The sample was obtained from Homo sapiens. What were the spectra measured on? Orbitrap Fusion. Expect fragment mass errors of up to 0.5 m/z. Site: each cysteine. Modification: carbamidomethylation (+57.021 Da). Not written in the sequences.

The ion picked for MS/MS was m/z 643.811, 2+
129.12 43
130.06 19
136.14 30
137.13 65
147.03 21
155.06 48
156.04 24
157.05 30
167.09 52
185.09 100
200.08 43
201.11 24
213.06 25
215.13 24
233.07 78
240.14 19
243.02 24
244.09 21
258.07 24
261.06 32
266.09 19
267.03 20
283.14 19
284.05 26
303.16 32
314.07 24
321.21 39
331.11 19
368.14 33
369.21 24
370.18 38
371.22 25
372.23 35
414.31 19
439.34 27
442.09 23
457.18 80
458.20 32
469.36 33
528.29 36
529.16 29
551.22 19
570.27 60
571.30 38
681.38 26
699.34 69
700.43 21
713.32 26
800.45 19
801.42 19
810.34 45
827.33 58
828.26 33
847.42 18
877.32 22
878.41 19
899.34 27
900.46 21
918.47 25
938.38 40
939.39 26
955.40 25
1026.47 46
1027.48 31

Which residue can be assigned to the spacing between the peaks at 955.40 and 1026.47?
It works out to 71.07, which fits alanine (A) (residue mass 71.04).

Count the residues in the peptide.
Number of residues: 11.

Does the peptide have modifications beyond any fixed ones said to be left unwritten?
Yes, namely a heavy SILAC label on K11.

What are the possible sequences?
{"EMAQQELSSQK[Label:13C(6)15N(2)]": 0.99}

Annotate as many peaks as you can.
155.06	y1
283.14	y2
370.18	y3
457.18	y4
570.27	y5
699.34	y6
827.33	y7
414.31	y7++
955.40	y8
1026.47	y9
261.06	b2
137.13	y1-H2O
266.09	y2-NH3
243.02	b2-H2O
314.07	b3-H2O
442.09	b4-H2O
899.34	b8-H2O
233.07	a2
458.20	y4 isotope
700.43	y6 isotope
828.26	y7 isotope
1027.48	y9 isotope

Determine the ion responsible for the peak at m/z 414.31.
The annotation at m/z 414.31 is y7++, which stands for the last 7 residues (QELSSQK), charge 2+.

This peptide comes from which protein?
Kinesin-like protein KIF14 (KIF14, Q15058), residues 963 to 973.